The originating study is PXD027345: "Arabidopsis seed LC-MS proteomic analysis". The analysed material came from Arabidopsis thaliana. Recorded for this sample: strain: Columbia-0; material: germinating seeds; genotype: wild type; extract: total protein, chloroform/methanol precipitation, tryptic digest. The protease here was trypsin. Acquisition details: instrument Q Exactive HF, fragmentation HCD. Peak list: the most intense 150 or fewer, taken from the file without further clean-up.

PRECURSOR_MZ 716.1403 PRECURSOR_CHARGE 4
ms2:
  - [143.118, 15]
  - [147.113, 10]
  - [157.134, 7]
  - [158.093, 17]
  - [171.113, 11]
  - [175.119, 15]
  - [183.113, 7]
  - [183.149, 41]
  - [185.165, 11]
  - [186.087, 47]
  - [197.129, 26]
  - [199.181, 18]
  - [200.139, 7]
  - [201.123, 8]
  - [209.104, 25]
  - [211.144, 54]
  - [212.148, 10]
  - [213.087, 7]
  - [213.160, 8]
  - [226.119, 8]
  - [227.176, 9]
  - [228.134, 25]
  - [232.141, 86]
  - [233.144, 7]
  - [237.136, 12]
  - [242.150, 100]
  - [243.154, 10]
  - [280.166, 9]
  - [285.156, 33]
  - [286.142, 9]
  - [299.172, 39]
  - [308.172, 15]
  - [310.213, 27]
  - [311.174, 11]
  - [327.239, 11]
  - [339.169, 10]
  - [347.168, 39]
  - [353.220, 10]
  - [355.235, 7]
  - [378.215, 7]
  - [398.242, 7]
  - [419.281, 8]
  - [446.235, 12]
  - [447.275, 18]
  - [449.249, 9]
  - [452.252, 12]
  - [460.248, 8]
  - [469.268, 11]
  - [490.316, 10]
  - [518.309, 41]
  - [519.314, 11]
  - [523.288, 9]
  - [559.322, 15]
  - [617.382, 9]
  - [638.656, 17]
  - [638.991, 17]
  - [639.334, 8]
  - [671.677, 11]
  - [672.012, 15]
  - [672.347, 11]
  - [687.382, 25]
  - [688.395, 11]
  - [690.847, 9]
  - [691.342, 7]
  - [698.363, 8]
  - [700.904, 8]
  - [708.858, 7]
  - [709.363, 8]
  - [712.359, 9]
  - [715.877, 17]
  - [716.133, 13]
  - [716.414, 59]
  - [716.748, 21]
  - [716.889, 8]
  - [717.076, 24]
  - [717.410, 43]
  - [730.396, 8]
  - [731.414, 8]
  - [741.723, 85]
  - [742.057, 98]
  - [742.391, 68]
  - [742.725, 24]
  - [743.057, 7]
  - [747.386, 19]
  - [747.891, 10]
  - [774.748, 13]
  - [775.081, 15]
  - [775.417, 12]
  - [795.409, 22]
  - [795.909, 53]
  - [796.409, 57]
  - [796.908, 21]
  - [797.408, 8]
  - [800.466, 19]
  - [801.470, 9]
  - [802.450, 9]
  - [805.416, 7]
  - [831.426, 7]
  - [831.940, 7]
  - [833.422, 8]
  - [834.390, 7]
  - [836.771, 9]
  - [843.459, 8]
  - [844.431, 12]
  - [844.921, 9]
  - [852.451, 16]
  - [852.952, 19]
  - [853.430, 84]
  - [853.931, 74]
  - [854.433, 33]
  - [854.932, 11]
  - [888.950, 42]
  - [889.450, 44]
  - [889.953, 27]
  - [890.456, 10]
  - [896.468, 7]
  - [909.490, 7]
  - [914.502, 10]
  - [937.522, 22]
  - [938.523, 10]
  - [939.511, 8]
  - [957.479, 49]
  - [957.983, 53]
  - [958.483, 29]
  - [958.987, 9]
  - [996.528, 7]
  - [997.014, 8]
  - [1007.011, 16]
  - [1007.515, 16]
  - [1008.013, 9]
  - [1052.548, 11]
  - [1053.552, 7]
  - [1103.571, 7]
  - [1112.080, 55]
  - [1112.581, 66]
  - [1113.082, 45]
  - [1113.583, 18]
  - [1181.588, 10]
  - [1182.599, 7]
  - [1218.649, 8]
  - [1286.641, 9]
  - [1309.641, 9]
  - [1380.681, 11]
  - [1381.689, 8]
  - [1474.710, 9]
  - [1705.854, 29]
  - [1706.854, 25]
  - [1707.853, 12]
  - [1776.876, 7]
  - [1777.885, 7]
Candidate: GALLNAVPIVHAPDIAQEDHLQLVN[Deamidated]GR
Assignment confidence: firm
Modifications: deamidation on N25; Molecular formula: C126H205N37O39; Monoisotopic mass: 2860.5195 Da; Backbone bonds with an ion: 22 of 26; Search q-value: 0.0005
Peak assignments: 175.119 = y1, 232.141 = y2, 347.168 = y3, 446.235 = y4, 559.322 = y5, 280.166 = y5(2+), 687.382 = y6, 800.466 = y7, 937.522 = y8, 1052.548 = y9, 1181.588 = y10, 1309.641 = y11, 1380.681 = y12, 690.847 = y12(2+), 747.386 = y13(2+), 1705.854 = y15, 853.430 = y15(2+), 1776.876 = y16, 888.950 = y16(2+), 957.479 = y17(2+), 638.656 = y17(3+), 1007.011 = y18(2+), 671.677 = y18(3+), 709.363 = y19(3+), 1112.080 = y20(2+), 741.723 = y20(3+), 774.748 = y21(3+), 242.150 = b3, 355.235 = b4, 896.468 = b26(3+), 158.093 = y1-NH3, 844.431 = y15-H2O(2+), 844.921 = y15-NH3(2+), 1103.571 = y20-NH3(2+), 452.252 = b5-NH3, 523.288 = b6-NH3, 327.239 = a4, 716.133 = p(4+), 143.118 = int. AV-CO, 171.113 = int. AV, 183.149 = int. PI-CO, 185.165 = int. IV-CO, 186.087 = int. NA, 197.129 = int. VP, 199.181 = int. LL-CO, 200.139 = int. LN-CO, 209.104 = int. HA, 211.144 = int. PI, 213.087 = int. PD, 213.160 = int. IV, 227.176 = int. LL, 228.134 = int. LN, 237.136 = int. VH, 285.156 = int. NAV, 299.172 = int. LNA, 308.172 = int. VHA, 310.213 = int. VPI, 398.242 = int. LNAV, 447.275 = int. PIVH, 518.309 = int. PIVHA, 212.148 = int. PI isotope, 233.144 = y2 isotope, 243.154 = b3 isotope, 519.314 = int. PIVHA isotope, 638.991 = y17(3+) isotope, 672.012 = y18(3+) isotope, 672.347 = y18(3+) 2nd isotope, 691.342 = y12(2+) isotope, 742.057 = y20(3+) isotope, 742.391 = y20(3+) 2nd isotope, 742.725 = y20(3+) 3rd isotope, 747.891 = y13(2+) isotope, 775.081 = y21(3+) isotope, 775.417 = y21(3+) 2nd isotope, 801.470 = y7 isotope, 853.931 = y15(2+) isotope, 854.433 = y15(2+) 2nd isotope, 854.932 = y15(2+) 3rd isotope, 889.450 = y16(2+) isotope, 889.953 = y16(2+) 2nd isotope, 890.456 = y16(2+) 3rd isotope, 938.523 = y8 isotope, 957.983 = y17(2+) isotope, 958.483 = y17(2+) 2nd isotope, 958.987 = y17(2+) 3rd isotope, 1007.515 = y18(2+) isotope, 1008.013 = y18(2+) 2nd isotope, 1053.552 = y9 isotope, 1112.581 = y20(2+) isotope, 1113.082 = y20(2+) 2nd isotope, 1113.583 = y20(2+) 3rd isotope, 1182.599 = y10 isotope, 1381.689 = y12 isotope, 1706.854 = y15 isotope, 1707.853 = y15 2nd isotope, 1777.885 = y16 isotope